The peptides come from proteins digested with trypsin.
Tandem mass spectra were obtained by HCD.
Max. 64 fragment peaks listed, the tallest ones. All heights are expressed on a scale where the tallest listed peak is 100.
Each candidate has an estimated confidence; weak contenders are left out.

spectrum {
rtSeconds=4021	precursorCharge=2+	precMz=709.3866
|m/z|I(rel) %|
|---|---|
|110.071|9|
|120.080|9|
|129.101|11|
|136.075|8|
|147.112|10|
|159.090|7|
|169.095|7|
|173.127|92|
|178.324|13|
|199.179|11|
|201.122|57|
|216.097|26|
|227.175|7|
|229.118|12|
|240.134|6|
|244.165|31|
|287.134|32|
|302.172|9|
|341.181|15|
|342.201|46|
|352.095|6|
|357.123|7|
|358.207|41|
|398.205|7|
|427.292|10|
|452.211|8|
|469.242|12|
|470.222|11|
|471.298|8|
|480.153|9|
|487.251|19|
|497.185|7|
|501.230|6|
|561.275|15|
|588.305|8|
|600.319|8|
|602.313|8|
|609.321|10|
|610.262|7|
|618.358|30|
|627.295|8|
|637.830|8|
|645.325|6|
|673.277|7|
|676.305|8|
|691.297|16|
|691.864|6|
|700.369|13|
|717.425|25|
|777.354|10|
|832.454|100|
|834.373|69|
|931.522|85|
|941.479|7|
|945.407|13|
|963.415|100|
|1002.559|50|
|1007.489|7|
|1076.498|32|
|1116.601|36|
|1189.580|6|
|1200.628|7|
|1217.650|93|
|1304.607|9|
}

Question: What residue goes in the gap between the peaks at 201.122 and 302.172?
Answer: The spacing of 101.050 matches threonine (T), whose residue mass is 101.048.

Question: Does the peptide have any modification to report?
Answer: No, there is none to report.

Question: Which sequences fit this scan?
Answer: TVTNAVDVFINPK
Confidence: near certain

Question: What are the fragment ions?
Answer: 120.08 is Imm-F; 129.10 is y1-H2O; 147.11 is y1; 173.13 is a2; 201.12 is b2; 216.10 is internal TN; 244.17 is y2; 287.13 is internal TNA; 302.17 is b3; 341.18 is y3-NH3; 358.21 is y3; 398.21 is b4-H2O; 469.24 is b5-H2O; 470.22 is b5-NH3; 487.25 is b5; 600.32 is y11-H2O++; 618.36 is y5; 717.43 is y6; 832.45 is y7; 931.52 is y8; 1002.56 is y9; 1116.60 is y10; 1200.63 is y11-NH3; 1217.65 is y11
Probable co-eluting peptide: LDLIEGTDAWER/2 at m/z 709.35, with 229.12 is b2; 342.20 is b3; 561.28 is y4; 676.31 is y5; 777.35 is y6; 834.37 is y7; 963.42 is y8; 1076.50 is y9; 1189.58 is y10; 1304.61 is y11